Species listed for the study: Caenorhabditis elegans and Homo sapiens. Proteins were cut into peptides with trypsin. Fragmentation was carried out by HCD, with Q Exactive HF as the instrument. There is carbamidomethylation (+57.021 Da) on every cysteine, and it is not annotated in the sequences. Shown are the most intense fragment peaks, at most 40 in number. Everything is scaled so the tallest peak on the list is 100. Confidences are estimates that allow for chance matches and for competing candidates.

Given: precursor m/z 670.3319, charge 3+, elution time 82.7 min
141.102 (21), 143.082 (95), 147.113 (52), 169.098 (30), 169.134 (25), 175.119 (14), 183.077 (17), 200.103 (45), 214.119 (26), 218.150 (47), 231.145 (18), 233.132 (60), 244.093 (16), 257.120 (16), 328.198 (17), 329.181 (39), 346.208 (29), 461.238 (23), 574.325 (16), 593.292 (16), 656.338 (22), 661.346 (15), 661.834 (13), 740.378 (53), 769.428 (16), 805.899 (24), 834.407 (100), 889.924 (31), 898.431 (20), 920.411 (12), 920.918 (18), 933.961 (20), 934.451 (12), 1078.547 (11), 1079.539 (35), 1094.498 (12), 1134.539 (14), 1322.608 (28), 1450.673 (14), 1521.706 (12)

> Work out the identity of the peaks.
- 147.113: y1 +K
- 218.150: y2 +A
- 346.208: y3 +Q
- 461.238: y4 +D
- 574.325: y5 +L
- 661.346: y11^2
- 740.378: y13^2 +GT
- 805.899: y14^2 +M
- 834.407: y15^2 +G
- 898.431: y16^2 +Q
- 933.961: y17^2 +A
- 143.082: b2 +AA
- 214.119: b3 +A
- 328.198: y3-18
- 329.181: y3-17
- 889.924: y16-17^2
- 200.103: internal-AQ
- 244.093: internal-DQ

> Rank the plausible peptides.
AAAQGMGTFSREEVLDQAK
Match probability: 99%

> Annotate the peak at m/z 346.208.
What appears at m/z 346.208 is y3, namely the last 3 residues (QAK), charge 1+.

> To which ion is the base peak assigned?
The annotation at m/z 834.407 is y15^2, which stands for the last 15 residues (GMGTFSREEVLDQAK), charge 2+.

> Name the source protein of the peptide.
GST N-terminal domain-containing protein (faxc-1, Q9NA74, Caenorhabditis elegans), residues 164 to 182.